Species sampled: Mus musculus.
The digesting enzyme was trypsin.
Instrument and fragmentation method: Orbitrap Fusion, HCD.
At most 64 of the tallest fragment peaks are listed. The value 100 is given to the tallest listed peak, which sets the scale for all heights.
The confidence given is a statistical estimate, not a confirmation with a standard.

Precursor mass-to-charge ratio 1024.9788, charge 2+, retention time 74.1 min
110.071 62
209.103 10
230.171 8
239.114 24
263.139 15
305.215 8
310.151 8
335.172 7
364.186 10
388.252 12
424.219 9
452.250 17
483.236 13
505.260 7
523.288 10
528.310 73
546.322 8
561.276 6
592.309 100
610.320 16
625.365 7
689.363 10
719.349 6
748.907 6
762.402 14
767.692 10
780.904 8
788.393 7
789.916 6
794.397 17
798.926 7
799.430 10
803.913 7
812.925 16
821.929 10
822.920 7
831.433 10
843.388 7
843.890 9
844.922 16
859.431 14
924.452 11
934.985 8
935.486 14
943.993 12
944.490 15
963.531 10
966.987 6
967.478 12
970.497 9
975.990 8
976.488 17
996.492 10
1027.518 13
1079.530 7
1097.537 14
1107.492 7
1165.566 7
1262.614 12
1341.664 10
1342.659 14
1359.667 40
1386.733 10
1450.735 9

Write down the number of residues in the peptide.
Residue count: 17.

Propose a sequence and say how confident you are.
[TMTpro]-M[Oxidation]AS[Phospho]PPPSGPPSAAHTPF (confidence 99%)

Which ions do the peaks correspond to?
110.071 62 imm(H)
209.103 10 internal AH
230.171 8 unknown
239.114 24 internal HT
263.139 15 y2
305.215 8 cleaved tag
310.151 8 internal AHT
335.172 7 unknown
364.186 10 y3
388.252 12 unknown
424.219 9 internal PPSAA
452.250 17 b1
483.236 13 y4-H2O
505.260 7 unknown
523.288 10 b2
528.310 73 unknown
546.322 8 unknown
561.276 6 internal PPSAAH
592.309 100 b3-H3PO4
610.320 16 unknown
625.365 7 unknown
689.363 10 b4-H3PO4
719.349 6 unknown
748.907 6 unknown
762.402 14 unknown
767.692 10 unknown
780.904 8 unknown
788.393 7 unknown
789.916 6 unknown
794.397 17 b14-H3PO4++
798.926 7 unknown
799.430 10 unknown
803.913 7 unknown
812.925 16 unknown
821.929 10 unknown
822.920 7 unknown
831.433 10 unknown
843.388 7 b14++
843.890 9 b14++ 13C
844.922 16 b15-H3PO4++
859.431 14 unknown
924.452 11 y9
934.985 8 unknown
935.486 14 unknown
943.993 12 unknown
944.490 15 unknown
963.531 10 unknown
966.987 6 unknown
967.478 12 unknown
970.497 9 b7-H3PO4
975.990 8 prec-H3PO4++
976.488 17 prec-H3PO4++ 13C
996.492 10 unknown
1027.518 13 b8-H3PO4
1079.530 7 unknown
1097.537 14 unknown
1107.492 7 b8-H2O
1165.566 7 y12
1262.614 12 y13
1341.664 10 y14-H2O
1342.659 14 y14-H2O 13C
1359.667 40 y14
1386.733 10 unknown
1450.735 9 b13-H3PO4

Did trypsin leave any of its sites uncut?
It has none.

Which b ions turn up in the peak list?
b1, b2 and b14.

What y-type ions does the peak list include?
y2, y3, y9, y12, y13 and y14.